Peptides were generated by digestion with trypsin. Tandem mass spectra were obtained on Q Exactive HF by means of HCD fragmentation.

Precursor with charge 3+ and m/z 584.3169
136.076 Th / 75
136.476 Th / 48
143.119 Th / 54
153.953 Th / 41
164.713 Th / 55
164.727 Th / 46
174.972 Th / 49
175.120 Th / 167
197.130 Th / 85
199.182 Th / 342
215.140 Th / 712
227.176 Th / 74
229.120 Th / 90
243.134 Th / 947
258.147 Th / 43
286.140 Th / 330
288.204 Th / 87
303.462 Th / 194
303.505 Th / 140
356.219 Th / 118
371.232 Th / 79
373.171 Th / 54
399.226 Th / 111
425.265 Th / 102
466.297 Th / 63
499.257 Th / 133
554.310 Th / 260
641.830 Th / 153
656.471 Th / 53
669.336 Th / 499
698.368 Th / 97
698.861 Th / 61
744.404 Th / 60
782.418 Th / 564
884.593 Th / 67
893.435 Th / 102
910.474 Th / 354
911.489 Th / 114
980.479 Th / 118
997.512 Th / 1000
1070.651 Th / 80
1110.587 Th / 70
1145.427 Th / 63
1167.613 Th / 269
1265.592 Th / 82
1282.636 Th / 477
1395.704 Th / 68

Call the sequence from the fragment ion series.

Neutral mass 1749.929 Da (precursor m/z 584.3169, 3+).

y ions in order from the C-terminus, measured from water plus a proton (19.018):
y1 175.120: +156.102 = R
y2 288.204: +113.084 = L/I
y3 425.265: +137.061 = H
y4 554.310: +129.045 = E
y5 669.336: +115.026 = D
y6 782.418: +113.082 = L/I
y7 910.474: +128.056 = Q
y8 997.512: +87.038 = S
y9 1110.587: +113.075 = L/I
y10 1167.613: +57.026 = G
y11 1282.636: +115.023 = D
y12 1395.704: +113.068 = L/I
Taking the last y ion from MH+ leaves 355.23 = residues left unassigned

b ladder as read from the N-terminus, with a proton (1.007) as the base:
b2 243.134: +242.127 = perhaps E + L/I, or K + N (order unknown)
b3 356.219: +113.085 = L/I

Together the steps give [242.127 Da]LLDGLSQLDEHLR, with each open stretch written as its mass. L stands for leucine or isoleucine, which have the same mass.

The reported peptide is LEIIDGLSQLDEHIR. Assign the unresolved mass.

LE accounts for the 242.127 gap (calc. 242.127).
Its calculated mass is 1749.926 Da, and the precursor gives 1749.929.

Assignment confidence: firm, 99%
Peak labels:
m/z 175.120: y1 +R
m/z 288.204: y2 +I
m/z 425.265: y3 +H
m/z 554.310: y4 +E
m/z 669.336: y5 +D
m/z 782.418: y6 +L
m/z 910.474: y7 +Q
m/z 997.512: y8 +S
m/z 499.257: y8^2
m/z 1110.587: y9 +L
m/z 1167.613: y10 +G
m/z 1282.636: y11 +D
m/z 641.830: y11^2
m/z 1395.704: y12 +I
m/z 698.368: y12^2
m/z 243.134: b2 +LE
m/z 356.219: b3 +I
m/z 893.435: y7-17
m/z 980.479: y8-17
m/z 215.140: a2
m/z 199.182: internal-II-28
m/z 227.176: internal-II
m/z 229.120: internal-ID
m/z 258.147: internal-GLS
m/z 286.140: internal-IDG
m/z 373.171: internal-DGLS
m/z 399.226: internal-IIDG